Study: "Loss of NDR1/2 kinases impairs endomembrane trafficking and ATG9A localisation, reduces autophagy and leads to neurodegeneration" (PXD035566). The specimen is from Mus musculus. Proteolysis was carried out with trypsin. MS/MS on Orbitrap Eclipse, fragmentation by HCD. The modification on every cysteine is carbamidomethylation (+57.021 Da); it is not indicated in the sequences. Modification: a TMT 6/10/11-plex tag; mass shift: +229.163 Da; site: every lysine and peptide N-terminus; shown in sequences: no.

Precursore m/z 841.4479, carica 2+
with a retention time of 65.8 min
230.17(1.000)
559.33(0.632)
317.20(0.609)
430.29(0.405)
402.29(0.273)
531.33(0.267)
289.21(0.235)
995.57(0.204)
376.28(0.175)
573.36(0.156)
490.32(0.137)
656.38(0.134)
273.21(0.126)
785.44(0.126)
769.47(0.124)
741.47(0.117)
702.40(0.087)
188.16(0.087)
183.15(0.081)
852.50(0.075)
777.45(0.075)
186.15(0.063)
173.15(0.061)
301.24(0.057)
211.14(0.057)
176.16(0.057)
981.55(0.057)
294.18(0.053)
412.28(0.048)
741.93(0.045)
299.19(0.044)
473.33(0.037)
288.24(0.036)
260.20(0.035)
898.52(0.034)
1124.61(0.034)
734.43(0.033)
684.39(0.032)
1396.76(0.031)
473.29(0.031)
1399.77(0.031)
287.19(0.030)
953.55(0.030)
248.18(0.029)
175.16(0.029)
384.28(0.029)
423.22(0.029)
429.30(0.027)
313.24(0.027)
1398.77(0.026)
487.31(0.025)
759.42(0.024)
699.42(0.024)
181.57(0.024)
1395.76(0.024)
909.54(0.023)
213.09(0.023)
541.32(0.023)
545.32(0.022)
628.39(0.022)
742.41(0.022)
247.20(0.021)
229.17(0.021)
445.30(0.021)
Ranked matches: {"SLEPLM[Oxidation]EM[Oxidation]NK": "99%"}
Modified residues: oxidation on M6 and oxidation on M8
Calculated monoisotopic mass: 1680.8832 Da
Bond coverage: 7 of 9
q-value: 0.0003
Protein: Disks large homolog 2 (Dlg2, Q91XM9)
Taxon: Mus musculus
Observed mass: 1680.881 Da
Order taken from the database: M6-M8
Fragment assignments: 376.28 y1; 490.32 y2; 317.20 b1; 430.29 b2; 559.33 b3; 656.38 b4; 769.47 b5; 473.29 y2-NH3; 573.36 y3-CH4SO; 702.40 y4-CH4SO; 412.28 b2-H2O; 541.32 b3-H2O; 852.50 b6-CH4SO; 981.55 b7-CH4SO; 289.21 a1; 402.29 a2; 531.33 a3; 628.39 a4; 741.47 a5; 183.15 int. PL-CO; 211.14 int. PL; 230.17 intact tag